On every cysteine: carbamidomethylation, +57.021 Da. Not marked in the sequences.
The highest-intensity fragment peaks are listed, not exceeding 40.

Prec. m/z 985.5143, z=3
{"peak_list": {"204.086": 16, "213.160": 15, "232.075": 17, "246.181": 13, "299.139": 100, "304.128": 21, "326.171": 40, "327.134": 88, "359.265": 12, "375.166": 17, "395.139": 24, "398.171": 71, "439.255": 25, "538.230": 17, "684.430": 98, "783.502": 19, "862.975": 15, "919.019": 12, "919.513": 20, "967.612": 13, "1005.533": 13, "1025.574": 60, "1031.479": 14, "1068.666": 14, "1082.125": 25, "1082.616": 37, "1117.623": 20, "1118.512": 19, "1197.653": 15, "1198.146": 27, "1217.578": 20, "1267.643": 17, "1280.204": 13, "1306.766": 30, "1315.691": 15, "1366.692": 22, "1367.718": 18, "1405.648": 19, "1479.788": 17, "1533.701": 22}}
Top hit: YYAYCALGGVLSCGITHTAIVPLDLVK - 99%
PTMs: only the fixed ones
Formula: C135H212N32O38S2
Precursor error: +4.4 ppm
Intensity explained: 71%
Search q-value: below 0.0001
Measured neutral mass: 2953.521 Da
Residues the ladder does not order: G8-V10, L11-I15, T16-H17, A19-I20, P22-D24, V26-K27
Peak identities: int VL = 213.160, int CA = 232.075, y2 = 246.181, a2 = 299.139, int PLD = 326.171, b2 = 327.134, y3 = 359.265, int AYC = 395.139, b3 = 398.171, int PLDL = 439.255, y6 = 684.430, y7 = 783.502, y17²⁺ = 919.019, y17²⁺ 13C = 919.513, y9 = 967.612, y20²⁺ = 1025.574, y10 = 1068.666, y21²⁺ = 1082.125, y22²⁺ = 1117.623, b10 = 1118.512, y23²⁺ = 1197.653, y23²⁺ 13C = 1198.146, y12 = 1306.766

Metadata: Proteolysis was carried out with trypsin. Fragmentation by HCD.